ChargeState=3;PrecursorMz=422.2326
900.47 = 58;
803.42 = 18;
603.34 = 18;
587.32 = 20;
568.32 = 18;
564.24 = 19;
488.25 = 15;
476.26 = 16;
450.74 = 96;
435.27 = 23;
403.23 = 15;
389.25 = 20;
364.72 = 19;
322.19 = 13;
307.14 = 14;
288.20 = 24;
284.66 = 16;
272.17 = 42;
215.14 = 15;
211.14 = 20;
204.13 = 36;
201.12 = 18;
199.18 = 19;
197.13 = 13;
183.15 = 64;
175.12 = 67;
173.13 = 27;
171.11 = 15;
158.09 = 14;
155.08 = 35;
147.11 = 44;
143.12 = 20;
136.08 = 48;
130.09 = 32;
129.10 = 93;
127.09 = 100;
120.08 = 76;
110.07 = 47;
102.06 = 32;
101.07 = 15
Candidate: GPPLPAENKWR
Confidence: almost certain, 99%
Formula: C58H89N17O15
Error: +2.8 ppm
Matched intensity: 32%
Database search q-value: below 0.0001
Protein: Centrosomal protein of 41 kDa (CEP41, Q9BYV8)
Residues: 291-301
Protein's organism: Homo sapiens
Measured neutral mass: 1263.676 Da
Residues the ladder does not order: G1-P2, P3-L4, A6-W10
Ion assignments:
m/z 127.09: a2
m/z 450.74: y7^2
m/z 175.12: y1
m/z 900.47: y7
m/z 155.08: b2
m/z 102.06: E immonium
m/z 803.42: y6
m/z 158.09: y1-17

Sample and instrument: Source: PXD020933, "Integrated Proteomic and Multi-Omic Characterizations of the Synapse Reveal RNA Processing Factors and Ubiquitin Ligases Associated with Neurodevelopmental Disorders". Species listed for the study: Homo sapiens and Mus musculus. Conditions of this sample: strain: hiPSC-derived induced neurons; material: induced neurons; time: 3 weeks; extract: postsynaptic density fraction. Digestion protease: trypsin. Note that the data were acquired on Q Exactive with HCD fragmentation.